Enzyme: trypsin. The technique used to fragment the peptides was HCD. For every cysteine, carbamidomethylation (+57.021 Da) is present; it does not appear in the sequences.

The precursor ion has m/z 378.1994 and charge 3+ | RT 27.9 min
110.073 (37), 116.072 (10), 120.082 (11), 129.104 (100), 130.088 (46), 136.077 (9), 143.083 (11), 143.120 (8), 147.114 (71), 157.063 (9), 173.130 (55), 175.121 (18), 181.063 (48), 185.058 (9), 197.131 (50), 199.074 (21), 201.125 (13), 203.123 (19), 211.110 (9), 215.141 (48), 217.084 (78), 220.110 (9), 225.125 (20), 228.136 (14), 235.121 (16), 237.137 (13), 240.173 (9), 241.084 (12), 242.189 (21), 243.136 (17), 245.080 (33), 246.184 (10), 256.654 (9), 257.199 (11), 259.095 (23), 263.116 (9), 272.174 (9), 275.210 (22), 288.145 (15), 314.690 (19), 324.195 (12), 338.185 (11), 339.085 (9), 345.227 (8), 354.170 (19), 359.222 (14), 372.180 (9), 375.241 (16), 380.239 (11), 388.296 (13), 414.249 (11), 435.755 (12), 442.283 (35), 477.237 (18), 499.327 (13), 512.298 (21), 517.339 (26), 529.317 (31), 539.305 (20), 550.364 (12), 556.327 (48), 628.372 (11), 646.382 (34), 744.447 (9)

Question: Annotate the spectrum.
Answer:
m/z 147.114: y1 +K
m/z 275.210: y2 +K
m/z 388.296: y3 +I
m/z 517.339: y4 +E
m/z 646.382: y5 +E
m/z 380.239: y6 2+ +L
m/z 245.080: b2 +DE
m/z 129.104: y1-H2O
m/z 130.088: y1-NH3
m/z 257.199: y2-H2O
m/z 499.327: y4-H2O
m/z 628.372: y5-H2O
m/z 314.690: y5-H2O 2+
m/z 435.755: y7-H2O 2+
m/z 217.084: a2
m/z 354.170: EEL-H2O internal
m/z 372.180: EEL internal

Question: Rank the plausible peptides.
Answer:
1. DEELEEIKK - 0.99

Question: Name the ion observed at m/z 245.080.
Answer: The annotation at m/z 245.080 is b2, which stands for the first 2 residues (DE), charge 1+.

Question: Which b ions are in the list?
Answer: b2.